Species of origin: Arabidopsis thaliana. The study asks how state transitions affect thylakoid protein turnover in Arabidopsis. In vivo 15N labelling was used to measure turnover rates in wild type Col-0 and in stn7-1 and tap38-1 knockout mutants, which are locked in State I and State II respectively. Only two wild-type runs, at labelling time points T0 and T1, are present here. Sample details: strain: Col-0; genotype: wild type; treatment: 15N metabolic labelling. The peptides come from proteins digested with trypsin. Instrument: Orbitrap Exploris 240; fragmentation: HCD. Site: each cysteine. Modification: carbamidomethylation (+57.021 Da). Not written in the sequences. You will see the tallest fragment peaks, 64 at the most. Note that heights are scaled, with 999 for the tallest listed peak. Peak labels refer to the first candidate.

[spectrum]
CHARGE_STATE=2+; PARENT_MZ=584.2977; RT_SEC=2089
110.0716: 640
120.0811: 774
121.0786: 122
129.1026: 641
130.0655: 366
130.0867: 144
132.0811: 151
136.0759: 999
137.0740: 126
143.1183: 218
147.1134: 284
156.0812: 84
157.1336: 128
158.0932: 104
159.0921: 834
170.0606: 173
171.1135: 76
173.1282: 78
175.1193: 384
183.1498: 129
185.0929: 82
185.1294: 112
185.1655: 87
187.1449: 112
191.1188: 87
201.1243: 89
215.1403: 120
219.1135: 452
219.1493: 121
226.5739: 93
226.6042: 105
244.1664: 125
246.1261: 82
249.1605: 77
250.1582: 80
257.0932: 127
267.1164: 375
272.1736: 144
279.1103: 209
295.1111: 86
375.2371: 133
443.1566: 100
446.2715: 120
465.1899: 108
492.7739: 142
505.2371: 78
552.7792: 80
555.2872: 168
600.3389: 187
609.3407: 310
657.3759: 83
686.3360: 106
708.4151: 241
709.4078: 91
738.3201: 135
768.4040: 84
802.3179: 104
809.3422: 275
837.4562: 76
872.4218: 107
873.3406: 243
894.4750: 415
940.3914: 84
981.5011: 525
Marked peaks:
175.1193 y1+ +R
375.2371 y3+ +SI
446.2715 y4+ +A
609.3407 y5+ +Y
708.4151 y6+ +V
837.4562 y7+ +E
894.4750 y8+ +G
981.5011 y9+ +S
158.0932 y1-NH3+
246.1261 a2+
136.0759 Imm-Y
159.0921 Imm-W
Top hit: WSGEVYASIR
Probability correct: 99%
PTMs: none | Molecular formula: C53H78N14O16 | Calculated monoisotopic mass: 1166.5720 Da | Matched intensity: 32% | Cleavages seen: 8 of 9 | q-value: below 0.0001 | Measured neutral mass: 1166.581 Da